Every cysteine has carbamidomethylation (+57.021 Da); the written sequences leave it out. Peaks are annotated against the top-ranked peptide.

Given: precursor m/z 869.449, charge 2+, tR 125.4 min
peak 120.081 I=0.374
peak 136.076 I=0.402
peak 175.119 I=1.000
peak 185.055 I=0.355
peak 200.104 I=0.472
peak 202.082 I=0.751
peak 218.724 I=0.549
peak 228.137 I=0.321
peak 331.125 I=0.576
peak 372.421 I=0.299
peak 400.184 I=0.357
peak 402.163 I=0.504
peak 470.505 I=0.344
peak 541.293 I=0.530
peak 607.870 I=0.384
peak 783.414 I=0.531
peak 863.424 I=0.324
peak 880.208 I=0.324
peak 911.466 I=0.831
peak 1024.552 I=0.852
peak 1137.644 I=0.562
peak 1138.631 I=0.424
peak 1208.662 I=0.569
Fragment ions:
mz,ion
175.119,y1 +R
541.293,y4 +TQH
783.414,y6 +EL
911.466,y7 +Q
1024.552,y8 +L
1137.644,y9 +L
1208.662,y10 +A
202.082,b2 +NS
331.125,b3 +E
402.163,b4 +A
185.055,b2-NH3
200.104,int. AQ
400.184,int. EAQA
Proposed sequence: NSEAQALLQELTQHR (0.99)
Formula: C72H120N24O26 | Intensity explained: 68% | Bonds covered: 10 of 14 | From protein: peptidoglycan lytic exotransglycosylase (slt, B4EY49) | Location: 357-371 | Neutral mass: 1736.883 Da

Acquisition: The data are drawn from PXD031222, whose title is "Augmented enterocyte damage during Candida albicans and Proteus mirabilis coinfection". The study covers Candida albicans and Proteus mirabilis HI4320. Sample details: strain: HI4320; medium: KBM cell culture medium; treatment: none (unconditioned medium); time: 5 h. Proteins were subjected to digestion with trypsin. The instrument was Q Exactive HF.